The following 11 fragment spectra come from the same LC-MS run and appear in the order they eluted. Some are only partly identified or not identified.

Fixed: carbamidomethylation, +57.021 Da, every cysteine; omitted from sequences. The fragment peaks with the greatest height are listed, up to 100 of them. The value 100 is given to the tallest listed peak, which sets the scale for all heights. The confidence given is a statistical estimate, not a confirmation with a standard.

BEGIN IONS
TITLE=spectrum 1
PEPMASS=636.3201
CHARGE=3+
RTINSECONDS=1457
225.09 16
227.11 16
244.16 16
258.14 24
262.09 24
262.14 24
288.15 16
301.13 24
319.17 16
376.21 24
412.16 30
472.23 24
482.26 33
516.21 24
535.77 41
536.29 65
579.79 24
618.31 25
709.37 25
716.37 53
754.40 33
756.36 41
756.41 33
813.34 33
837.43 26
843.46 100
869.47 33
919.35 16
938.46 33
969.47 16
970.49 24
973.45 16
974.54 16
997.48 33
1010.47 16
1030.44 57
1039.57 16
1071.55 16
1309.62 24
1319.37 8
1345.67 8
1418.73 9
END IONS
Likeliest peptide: not identified

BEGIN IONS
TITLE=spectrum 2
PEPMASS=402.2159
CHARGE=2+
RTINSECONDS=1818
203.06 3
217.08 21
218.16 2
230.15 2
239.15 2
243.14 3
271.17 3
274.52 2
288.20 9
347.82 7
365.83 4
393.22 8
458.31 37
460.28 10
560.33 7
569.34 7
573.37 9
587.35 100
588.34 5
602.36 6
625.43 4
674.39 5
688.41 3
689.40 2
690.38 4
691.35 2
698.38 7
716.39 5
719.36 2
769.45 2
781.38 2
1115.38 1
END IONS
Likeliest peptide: SEEGLLR - fairly confident
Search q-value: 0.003
What each peak is:
- b2, 217.08
- y2-NH3, 271.17
- y2, 288.20
- y4, 458.31
- y5-H2O, 569.34
- y5, 587.35
- y6-H2O, 698.38
- y6, 716.39

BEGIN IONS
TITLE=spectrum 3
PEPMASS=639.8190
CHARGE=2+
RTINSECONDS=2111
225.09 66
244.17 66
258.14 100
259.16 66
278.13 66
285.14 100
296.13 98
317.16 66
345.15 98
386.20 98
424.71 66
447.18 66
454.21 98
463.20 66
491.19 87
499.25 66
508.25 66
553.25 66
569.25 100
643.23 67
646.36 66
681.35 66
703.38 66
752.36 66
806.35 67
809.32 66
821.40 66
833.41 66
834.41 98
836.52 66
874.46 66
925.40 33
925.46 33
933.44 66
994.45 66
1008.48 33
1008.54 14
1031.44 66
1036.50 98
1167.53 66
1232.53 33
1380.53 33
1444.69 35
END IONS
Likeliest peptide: no confident match

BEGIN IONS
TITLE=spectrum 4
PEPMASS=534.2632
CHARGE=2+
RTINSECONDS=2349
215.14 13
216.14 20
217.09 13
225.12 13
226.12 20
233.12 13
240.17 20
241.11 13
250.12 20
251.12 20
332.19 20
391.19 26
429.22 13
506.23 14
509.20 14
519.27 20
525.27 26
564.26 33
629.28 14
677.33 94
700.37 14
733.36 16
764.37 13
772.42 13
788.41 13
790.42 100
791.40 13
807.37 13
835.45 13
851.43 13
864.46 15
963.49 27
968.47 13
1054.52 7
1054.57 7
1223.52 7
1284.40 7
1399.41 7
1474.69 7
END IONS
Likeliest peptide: unassigned

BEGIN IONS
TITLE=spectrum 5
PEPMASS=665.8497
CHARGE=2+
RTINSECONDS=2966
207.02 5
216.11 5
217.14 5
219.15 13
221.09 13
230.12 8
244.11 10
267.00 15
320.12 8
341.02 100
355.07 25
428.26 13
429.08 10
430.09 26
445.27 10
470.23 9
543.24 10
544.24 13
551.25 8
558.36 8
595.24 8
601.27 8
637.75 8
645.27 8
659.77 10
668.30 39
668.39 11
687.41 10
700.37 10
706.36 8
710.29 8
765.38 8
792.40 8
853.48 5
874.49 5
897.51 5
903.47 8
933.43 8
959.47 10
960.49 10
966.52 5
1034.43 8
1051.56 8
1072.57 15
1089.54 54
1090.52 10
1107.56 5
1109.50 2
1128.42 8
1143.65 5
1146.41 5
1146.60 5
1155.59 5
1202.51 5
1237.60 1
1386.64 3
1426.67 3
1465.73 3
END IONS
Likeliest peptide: no reliable match

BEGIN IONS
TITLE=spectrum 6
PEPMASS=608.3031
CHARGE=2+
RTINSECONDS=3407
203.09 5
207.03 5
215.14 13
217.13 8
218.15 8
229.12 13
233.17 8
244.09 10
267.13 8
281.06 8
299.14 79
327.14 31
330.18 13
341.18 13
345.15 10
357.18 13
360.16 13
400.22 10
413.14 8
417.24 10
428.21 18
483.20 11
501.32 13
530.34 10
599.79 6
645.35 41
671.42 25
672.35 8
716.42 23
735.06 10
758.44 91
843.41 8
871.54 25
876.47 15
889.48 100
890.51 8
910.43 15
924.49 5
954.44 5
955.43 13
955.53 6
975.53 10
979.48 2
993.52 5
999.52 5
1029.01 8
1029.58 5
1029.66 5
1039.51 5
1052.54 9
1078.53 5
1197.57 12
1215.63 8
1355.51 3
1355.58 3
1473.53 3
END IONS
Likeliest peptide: YYMLDIQAAK - fairly confident
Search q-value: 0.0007
What each peak is:
- y2, 218.15
- a2, 299.14
- b2, 327.14
- int. MLD, 360.16
- y4-NH3, 400.22
- y4, 417.24
- y5, 530.34
- parent-NH3²⁺, 599.79
- y6, 645.35
- y7, 758.44
- y8, 889.48
- y9, 1052.54

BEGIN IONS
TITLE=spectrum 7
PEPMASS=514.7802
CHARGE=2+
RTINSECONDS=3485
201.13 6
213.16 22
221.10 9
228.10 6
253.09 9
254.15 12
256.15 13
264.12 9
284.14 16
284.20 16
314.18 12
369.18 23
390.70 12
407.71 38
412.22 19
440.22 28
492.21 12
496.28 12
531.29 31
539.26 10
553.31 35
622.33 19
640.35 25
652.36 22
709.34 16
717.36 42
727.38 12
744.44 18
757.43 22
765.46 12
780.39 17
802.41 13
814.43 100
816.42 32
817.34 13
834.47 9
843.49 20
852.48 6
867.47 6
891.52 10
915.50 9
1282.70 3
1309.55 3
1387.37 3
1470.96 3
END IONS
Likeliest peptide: VLPGVDALSSA - tentative
What each peak is:
- b2, 213.16
- y3, 264.12
- b7, 652.36
- b8, 765.46
- y9, 816.42
- b9-H2O, 834.47
- b9, 852.48

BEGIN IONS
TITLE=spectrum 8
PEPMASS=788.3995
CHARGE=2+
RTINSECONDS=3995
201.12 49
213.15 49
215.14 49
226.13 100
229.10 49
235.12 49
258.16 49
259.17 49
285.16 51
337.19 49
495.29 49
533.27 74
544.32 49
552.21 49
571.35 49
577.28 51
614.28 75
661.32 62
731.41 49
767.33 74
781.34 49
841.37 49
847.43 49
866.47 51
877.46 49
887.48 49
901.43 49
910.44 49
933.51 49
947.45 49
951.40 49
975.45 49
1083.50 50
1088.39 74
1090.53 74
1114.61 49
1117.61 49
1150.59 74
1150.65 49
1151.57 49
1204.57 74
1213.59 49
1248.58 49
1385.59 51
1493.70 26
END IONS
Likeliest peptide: no peptide assigned

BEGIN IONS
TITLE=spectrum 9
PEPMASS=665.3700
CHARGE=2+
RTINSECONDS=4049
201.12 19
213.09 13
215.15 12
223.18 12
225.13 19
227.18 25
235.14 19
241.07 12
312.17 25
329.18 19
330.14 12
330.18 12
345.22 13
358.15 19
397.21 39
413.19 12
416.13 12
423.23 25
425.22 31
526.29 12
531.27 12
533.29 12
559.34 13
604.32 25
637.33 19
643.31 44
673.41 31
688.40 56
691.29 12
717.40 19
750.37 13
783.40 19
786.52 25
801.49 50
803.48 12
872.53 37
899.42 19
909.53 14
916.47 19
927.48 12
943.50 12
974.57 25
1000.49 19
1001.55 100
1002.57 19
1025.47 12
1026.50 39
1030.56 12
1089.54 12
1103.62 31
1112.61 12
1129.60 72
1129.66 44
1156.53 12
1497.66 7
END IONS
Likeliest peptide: TVQEALETLVAR - confident
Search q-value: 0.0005
What each peak is:
- b2, 201.12
- b3, 329.18
- y3, 345.22
- y6, 688.40
- y7, 801.49
- y8, 872.53
- y9, 1001.55
- y10-NH3, 1112.61
- y10, 1129.60

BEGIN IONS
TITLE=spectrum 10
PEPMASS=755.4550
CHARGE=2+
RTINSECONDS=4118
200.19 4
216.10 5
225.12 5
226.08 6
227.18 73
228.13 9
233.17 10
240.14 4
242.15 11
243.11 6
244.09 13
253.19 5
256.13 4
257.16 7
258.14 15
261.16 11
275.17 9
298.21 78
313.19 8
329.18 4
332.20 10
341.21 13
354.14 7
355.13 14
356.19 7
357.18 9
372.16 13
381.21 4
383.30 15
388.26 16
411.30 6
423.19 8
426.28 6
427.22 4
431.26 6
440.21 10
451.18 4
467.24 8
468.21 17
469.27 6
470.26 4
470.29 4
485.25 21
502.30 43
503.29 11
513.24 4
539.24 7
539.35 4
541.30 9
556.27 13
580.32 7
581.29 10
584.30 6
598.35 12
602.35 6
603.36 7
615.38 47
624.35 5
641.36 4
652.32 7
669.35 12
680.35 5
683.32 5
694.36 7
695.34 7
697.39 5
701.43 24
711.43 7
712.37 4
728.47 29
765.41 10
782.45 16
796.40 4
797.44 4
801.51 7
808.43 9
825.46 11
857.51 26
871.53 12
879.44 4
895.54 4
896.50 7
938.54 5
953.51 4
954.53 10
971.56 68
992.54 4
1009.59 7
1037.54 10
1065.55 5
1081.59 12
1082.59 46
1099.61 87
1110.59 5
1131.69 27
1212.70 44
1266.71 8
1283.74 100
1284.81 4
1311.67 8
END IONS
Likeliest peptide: LKPTVNEIQLVQK - leaning
What each peak is:
- y2-H2O, 257.16
- y2-NH3, 258.14
- y2, 275.17
- y4-NH3, 470.29
- b9-H2O²⁺, 503.29
- b5, 539.35
- y5-NH3, 598.35
- y5, 615.38
- y6-NH3, 711.43
- y6, 728.47
- b7-NH3, 765.41
- b7, 782.45
- y7, 857.51
- b8, 895.54
- y8-NH3, 954.53
- y8, 971.56

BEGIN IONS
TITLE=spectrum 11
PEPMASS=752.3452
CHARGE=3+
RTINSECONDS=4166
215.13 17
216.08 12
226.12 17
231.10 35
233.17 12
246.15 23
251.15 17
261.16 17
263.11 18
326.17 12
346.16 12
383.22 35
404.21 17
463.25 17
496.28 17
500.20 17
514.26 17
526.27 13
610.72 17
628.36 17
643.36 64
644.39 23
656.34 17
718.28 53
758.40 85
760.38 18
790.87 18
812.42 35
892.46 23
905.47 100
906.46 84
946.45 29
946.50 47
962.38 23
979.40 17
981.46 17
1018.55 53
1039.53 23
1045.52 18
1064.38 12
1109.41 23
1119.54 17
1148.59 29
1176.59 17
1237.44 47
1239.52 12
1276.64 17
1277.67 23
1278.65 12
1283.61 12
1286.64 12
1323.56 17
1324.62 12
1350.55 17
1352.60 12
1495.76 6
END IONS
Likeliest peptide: SETREDCTEELFDFLHAR - fairly confident
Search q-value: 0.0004
What each peak is:
- y2, 246.15
- y3, 383.22
- b10-NH3²⁺, 610.72
- y5, 643.36
- y6, 758.40
- y7, 905.47
- b8, 979.40
- y8, 1018.55
- b10, 1237.44
- y10, 1276.64
- b11, 1350.55

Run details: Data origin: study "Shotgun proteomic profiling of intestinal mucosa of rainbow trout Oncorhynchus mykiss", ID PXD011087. organism=Oncorhynchus mykiss. Recorded for this sample: material: posterior intestinal mucosa; treatment: Yersinia ruckeri biotype 1 (CSF007-82) bath exposure; time: 3 days post exposure; extract: FASP tryptic digest. Proteins were digested with trypsin. Instrument | TripleTOF 5600.